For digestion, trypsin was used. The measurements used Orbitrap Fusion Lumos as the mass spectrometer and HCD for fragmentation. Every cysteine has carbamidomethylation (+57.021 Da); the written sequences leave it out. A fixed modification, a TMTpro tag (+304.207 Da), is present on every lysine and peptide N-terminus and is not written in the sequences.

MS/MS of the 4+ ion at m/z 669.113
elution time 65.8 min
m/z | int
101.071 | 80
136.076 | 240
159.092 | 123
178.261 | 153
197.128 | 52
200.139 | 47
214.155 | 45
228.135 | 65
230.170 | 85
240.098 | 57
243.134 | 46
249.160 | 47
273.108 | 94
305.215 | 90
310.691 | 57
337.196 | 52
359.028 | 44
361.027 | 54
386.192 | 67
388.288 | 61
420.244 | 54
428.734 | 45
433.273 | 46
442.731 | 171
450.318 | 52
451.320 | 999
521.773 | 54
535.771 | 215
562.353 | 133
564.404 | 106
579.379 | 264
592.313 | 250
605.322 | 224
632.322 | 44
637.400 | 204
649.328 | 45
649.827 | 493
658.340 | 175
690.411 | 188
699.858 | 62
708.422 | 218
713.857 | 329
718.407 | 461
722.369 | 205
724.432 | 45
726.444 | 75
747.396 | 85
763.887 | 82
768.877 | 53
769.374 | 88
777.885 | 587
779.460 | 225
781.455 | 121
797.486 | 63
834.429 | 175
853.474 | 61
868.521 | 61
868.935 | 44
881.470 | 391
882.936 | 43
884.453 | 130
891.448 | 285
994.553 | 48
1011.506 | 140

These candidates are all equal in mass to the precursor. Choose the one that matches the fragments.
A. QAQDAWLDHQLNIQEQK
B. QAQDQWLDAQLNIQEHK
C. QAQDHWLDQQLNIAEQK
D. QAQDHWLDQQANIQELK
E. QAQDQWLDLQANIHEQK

C.

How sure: 0.99
Peak assignments: y1 +K = 451.32; y2 +Q = 579.38; y3 +E = 708.42; y4 +A = 779.46; b1 +Q = 433.27; b4 +AQD = 747.40; b5 +H = 884.45; b5++ = 442.73; b6++ +W = 535.77; b7++ +L = 592.31; b8++ +D = 649.83; b9++ +Q = 713.86; b10++ +Q = 777.89; b11++ +L = 834.43; b12++ +N = 891.45; y2-NH3 = 562.35; y3-H2O = 690.41; b10-H2O++ = 768.88; b10-NH3++ = 769.37; b12-NH3++ = 882.94; internal-LN-CO = 200.14; internal-LN = 228.14; immonium Q = 101.07; immonium W = 159.09; whole tag = 305.22